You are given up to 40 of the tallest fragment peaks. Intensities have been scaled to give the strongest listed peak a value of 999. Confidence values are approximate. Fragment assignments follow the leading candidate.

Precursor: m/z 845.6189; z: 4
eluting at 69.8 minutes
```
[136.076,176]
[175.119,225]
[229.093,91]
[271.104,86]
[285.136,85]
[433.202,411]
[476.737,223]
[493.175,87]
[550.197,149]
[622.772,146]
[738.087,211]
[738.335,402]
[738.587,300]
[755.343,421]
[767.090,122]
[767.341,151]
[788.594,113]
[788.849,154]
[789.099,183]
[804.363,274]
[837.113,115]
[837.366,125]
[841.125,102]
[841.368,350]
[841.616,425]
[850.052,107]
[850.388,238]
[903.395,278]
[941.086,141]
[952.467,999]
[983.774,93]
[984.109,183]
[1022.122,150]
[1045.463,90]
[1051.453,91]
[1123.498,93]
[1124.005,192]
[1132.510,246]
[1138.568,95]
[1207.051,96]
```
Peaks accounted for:
175.119: y1 +R
433.202: y7 2+
622.772: y10 2+ +YTD
1132.510: y18 2+
755.343: y18 3+
804.363: y19 3+ +F
850.052: y20 3+ +H
903.395: y21 3+ +C[Carbamidomethyl]
941.086: y22 3+ +L
983.774: y24 3+ +GA
1022.122: y25 3+ +N[Deamidated]
788.594: y26 4+ +S
229.093: b3 +GGN
1123.498: y18-H2O 2+
1124.005: y18-NH3 2+
841.125: parent-H2O 4+
841.368: parent-NH3 4+
285.136: int HF
136.076: immonium Y
788.849: y26 4+ isotope
789.099: y26 4+ 2nd isotope
841.616: parent-NH3 4+ isotope
850.388: y20 3+ isotope
984.109: y24 3+ isotope
Best candidate: GGNSN[Deamidated]GALC[Carbamidomethyl]HFPFLYNNRN[Deamidated]YTDC[Carbamidomethyl]TSEGRR 0.55; GGNSN[Deamidated]GALC[Carbamidomethyl]HFPFLYNN[Deamidated]RNYTDC[Carbamidomethyl]TSEGRR 0.15; GGNSN[Deamidated]GALC[Carbamidomethyl]HFPFLYN[Deamidated]NRNYTDC[Carbamidomethyl]TSEGRR 0.10; other 0.20
Same sequence; the site is what is uncertain.
Measured neutral mass: 3378.446 Da

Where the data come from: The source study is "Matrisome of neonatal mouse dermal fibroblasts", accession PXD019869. The sample was sourced from Mus musculus. The sample: material: extracellular matrix deposited by neonatal dermal fibroblasts; genotype: wild type; extract: decellularized matrix, urea solubilized, deglycosylated, Lys-C/trypsin digest. Cleaved with trypsin. Measurements were performed with LTQ Orbitrap Velos as the instrument.